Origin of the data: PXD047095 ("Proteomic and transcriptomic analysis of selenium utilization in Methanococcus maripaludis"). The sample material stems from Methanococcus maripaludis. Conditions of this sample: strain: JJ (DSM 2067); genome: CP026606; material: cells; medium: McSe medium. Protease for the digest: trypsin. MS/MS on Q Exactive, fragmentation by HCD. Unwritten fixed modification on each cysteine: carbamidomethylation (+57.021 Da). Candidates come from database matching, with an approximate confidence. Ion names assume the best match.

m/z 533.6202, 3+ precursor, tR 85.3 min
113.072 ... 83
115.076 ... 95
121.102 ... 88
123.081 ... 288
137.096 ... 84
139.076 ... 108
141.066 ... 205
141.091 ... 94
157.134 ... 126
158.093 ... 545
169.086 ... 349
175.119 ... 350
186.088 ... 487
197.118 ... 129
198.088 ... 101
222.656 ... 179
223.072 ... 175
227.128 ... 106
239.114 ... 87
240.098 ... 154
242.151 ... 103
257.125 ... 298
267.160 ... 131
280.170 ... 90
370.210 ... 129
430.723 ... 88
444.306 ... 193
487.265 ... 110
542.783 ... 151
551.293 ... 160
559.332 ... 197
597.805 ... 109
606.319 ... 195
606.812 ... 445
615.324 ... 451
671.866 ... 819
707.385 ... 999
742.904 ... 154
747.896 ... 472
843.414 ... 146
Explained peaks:
158.093	a2
175.119	y1
186.088	b2
222.656	y3^2
239.114	b3-H2O
240.098	b3-NH3
242.151	IQ internal
257.125	b3
280.170	y4^2
370.210	b4
430.723	y6^2
444.306	y3
487.265	y7^2
542.783	y8-NH3^2
551.293	y8^2
559.332	y4
606.319	y9-H2O^2
606.812	y9-NH3^2
615.324	y9^2
671.866	y10^2
707.385	y11^2
742.904	y12^2
843.414	y6-NH3
Possible sequences:
1. NAAIQQLWDDIRR (prob. 0.99)
Modified residues: none
Calculated mass: 1597.8325 Da
Precursor error: +3.9 ppm
Cleavages seen: 10 of 12
Cleavage: one end was not made by the enzyme
Residues whose order the peaks leave open: W8-D9, I11-R12